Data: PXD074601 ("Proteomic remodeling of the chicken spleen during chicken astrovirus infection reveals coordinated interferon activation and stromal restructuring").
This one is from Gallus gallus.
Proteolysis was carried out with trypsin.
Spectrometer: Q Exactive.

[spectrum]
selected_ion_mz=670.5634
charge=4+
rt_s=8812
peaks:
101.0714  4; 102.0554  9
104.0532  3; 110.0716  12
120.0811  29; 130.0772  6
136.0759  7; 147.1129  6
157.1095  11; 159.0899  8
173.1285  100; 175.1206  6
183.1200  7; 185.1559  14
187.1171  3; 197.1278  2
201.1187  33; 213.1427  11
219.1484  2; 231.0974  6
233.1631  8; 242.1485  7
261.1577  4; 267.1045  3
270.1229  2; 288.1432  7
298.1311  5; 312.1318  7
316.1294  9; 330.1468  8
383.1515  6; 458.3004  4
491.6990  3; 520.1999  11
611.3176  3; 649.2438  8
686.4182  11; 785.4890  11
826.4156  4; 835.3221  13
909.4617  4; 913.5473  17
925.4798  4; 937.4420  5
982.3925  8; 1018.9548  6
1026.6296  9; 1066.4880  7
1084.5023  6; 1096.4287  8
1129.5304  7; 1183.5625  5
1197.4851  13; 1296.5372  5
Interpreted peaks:
147.1129: y1
520.1999: y4
649.2438: y5
835.3221: y6
982.3925: y7
491.6990: y7(2+)
1096.4287: y8
1197.4851: y9
1296.5372: y10
1018.9548: y18(2+)
1066.4880: y19-H2O(2+)
173.1285: a2
316.1294: internal WE
102.0554: imm. E
110.0716: imm. H
120.0811: imm. F
159.0899: imm. W
Call: SLEEALTGAHGAFVVTNFWEHC[+45.9877]SK
Chance of being right: 90%
Modifications: methylthio (MMTS) blocking on C22; Calculated monoisotopic mass: 2678.2257 Da; Error: -0.5 ppm; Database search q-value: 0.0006; Protein: NmrA-like family domain-containing protein 1 (NMRAL1, Q5ZID0); Residues: 64-87; Neutral mass: 2678.224 Da